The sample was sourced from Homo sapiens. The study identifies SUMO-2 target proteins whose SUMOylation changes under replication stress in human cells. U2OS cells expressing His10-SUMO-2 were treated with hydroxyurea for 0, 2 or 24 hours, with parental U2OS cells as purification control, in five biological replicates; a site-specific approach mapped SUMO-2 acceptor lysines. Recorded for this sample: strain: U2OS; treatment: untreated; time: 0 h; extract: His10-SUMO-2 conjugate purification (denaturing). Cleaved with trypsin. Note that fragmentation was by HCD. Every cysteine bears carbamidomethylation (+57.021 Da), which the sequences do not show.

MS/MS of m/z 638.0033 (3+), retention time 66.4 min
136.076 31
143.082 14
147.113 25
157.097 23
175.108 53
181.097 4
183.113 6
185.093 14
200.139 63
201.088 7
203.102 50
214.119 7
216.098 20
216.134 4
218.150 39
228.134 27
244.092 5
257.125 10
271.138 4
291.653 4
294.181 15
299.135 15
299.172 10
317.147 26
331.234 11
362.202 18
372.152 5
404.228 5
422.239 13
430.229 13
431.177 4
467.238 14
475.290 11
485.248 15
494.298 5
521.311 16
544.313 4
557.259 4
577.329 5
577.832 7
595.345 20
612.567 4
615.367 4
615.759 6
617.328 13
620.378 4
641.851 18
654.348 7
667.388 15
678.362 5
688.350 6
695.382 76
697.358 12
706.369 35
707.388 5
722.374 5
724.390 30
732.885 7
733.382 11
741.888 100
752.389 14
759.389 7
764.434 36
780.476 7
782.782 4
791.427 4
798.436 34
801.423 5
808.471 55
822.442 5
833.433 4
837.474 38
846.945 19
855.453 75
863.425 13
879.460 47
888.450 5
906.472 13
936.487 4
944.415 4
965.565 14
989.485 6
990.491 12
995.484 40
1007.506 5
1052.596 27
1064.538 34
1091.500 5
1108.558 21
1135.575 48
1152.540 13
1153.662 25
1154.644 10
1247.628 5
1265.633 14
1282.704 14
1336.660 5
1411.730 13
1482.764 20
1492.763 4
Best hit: TTNIAEETSKIETYIAK (prob. 99%)
PTMs: none
Calculated monoisotopic mass: 1910.9837 Da
Mass error: +2.3 ppm
Intensity explained: 53%
Cleavages seen: 15 of 16
Residues whose order the peaks leave open: none
Peak assignments: [(136.076, "imm. Y"), (147.113, "y1"), (175.108, "a2"), (185.093, "b2-H2O"), (200.139, "y2-H2O"), (201.088, "AE internal"), (203.102, "b2"), (216.098, "TN internal"), (216.134, "SK internal"), (218.150, "y2"), (228.134, "NI internal"), (299.135, "b3-H2O"), (299.172, "NIA internal"), (317.147, "b3"), (331.234, "y3"), (430.229, "b4"), (431.177, "AEET internal"), (494.298, "y4"), (577.329, "y10 2+"), (577.832, "y10 2+ iso1"), (595.345, "y5"), (641.851, "y11 2+"), (697.358, "y12-H2O 2+"), (706.369, "y12 2+"), (724.390, "y6"), (732.885, "y13-H2O 2+"), (733.382, "y13-NH3 2+"), (741.888, "y13 2+"), (798.436, "y14 2+"), (837.474, "y7"), (846.945, "y15-NH3 2+"), (855.453, "y15 2+"), (965.565, "y8"), (1052.596, "y9"), (1282.704, "y11"), (1411.730, "y12"), (1482.764, "y13")]